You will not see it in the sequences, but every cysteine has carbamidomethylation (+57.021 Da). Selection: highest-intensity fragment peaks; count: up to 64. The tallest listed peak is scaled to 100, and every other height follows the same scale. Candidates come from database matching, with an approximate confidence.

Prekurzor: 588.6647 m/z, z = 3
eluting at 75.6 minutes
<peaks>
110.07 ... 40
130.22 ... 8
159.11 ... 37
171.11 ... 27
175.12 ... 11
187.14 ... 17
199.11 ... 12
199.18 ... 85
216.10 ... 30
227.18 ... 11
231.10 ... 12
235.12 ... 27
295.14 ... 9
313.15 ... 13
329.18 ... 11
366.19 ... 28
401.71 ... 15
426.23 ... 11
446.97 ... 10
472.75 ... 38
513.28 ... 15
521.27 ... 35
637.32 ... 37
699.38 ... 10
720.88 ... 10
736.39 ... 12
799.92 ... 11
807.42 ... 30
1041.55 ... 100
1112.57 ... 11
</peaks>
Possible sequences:
* LLPTNLAPHAVGELYR: very high, 99%
Modifications: none; Calculated monoisotopic mass: 1762.9730 Da; Explained intensity: 78%; Bonds covered: 9 of 15; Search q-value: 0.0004; Residues whose order the peaks leave open: T4-L6, G12-Y15
Assigned peaks:
<peaks>
110.07 ... 40 = imm(H)
130.22 ... 8 = ?
159.11 ... 37 = ?
171.11 ... 27 = int AV
175.12 ... 11 = y1
187.14 ... 17 = ?
199.11 ... 12 = int PT
199.18 ... 85 = a2
216.10 ... 30 = int TN
227.18 ... 11 = b2
231.10 ... 12 = ?
235.12 ... 27 = int PH
295.14 ... 9 = int PTN-H2O
313.15 ... 13 = int PTN
329.18 ... 11 = int TNL
366.19 ... 28 = ?
401.71 ... 15 = ?
426.23 ... 11 = int LPTN
446.97 ... 10 = ?
472.75 ... 38 = y8^2
513.28 ... 15 = ?
521.27 ... 35 = y9^2
637.32 ... 37 = y5
699.38 ... 10 = ?
720.88 ... 10 = y13^2
736.39 ... 12 = y6
799.92 ... 11 = ?
807.42 ... 30 = y7
1041.55 ... 100 = y9
1112.57 ... 11 = y10
</peaks>

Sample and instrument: Sample details: organism: Mycobacterium smegmatis; material: cell lysate immunoprecipitate; treatment: anti-FLAG pull-down; time: 12 h growth. The digest was prepared with trypsin. The fragmentation method was HCD, and the measurements were made on orbitrap.